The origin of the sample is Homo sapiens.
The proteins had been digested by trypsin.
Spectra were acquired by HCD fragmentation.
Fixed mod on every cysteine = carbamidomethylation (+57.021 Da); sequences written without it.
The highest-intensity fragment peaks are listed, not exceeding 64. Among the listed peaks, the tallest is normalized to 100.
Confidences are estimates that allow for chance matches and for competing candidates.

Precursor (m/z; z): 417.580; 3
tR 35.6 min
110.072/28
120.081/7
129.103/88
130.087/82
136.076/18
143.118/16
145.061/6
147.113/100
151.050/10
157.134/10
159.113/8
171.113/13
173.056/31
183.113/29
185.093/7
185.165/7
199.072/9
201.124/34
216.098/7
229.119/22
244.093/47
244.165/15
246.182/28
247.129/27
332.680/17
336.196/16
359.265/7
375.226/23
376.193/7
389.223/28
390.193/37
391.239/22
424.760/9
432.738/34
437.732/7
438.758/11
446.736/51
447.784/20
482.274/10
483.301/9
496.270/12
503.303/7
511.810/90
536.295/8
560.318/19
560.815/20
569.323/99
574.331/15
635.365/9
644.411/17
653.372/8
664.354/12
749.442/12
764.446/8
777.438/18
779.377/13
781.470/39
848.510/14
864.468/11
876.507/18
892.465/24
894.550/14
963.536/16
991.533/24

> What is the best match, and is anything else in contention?
IDGALHRELVK [99%]

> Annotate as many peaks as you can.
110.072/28 imm(H)
120.081/7 ?
129.103/88 y1-H2O
130.087/82 y1-NH3
136.076/18 ?
143.118/16 ?
145.061/6 internal DG-CO
147.113/100 y1
151.050/10 ?
157.134/10 ?
159.113/8 ?
171.113/13 ?
173.056/31 internal DG
183.113/29 ?
185.093/7 ?
185.165/7 ?
199.072/9 ?
201.124/34 a2
216.098/7 ?
229.119/22 b2
244.093/47 internal DGA
244.165/15 ?
246.182/28 y2
247.129/27 ?
332.680/17 ?
336.196/16 ?
359.265/7 y3
375.226/23 ?
376.193/7 ?
389.223/28 ?
390.193/37 ?
391.239/22 y6²⁺
424.760/9 ?
432.738/34 ?
437.732/7 b8-H2O²⁺
438.758/11 ?
446.736/51 b8²⁺
447.784/20 y7²⁺
482.274/10 ?
483.301/9 y8²⁺
496.270/12 ?
503.303/7 ?
511.810/90 y9²⁺
536.295/8 internal LHRE
560.318/19 y10-H2O²⁺
560.815/20 y10-NH3²⁺
569.323/99 y10²⁺
574.331/15 ?
635.365/9 ?
644.411/17 y5
653.372/8 ?
664.354/12 ?
749.442/12 ?
764.446/8 y6-NH3
777.438/18 ?
779.377/13 ?
781.470/39 y6
848.510/14 ?
864.468/11 a8
876.507/18 ?
892.465/24 b8
894.550/14 y7
963.536/16 ?
991.533/24 ?

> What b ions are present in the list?
b2 and b8.

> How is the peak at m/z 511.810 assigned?
The ion y9²⁺ accounts for m/z 511.810: the last 9 residues (GALHRELVK), charge 2+.

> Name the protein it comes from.
tRNA methyltransferase 10 homolog C (TRMT10C, Q7L0Y3), residues 250 to 260.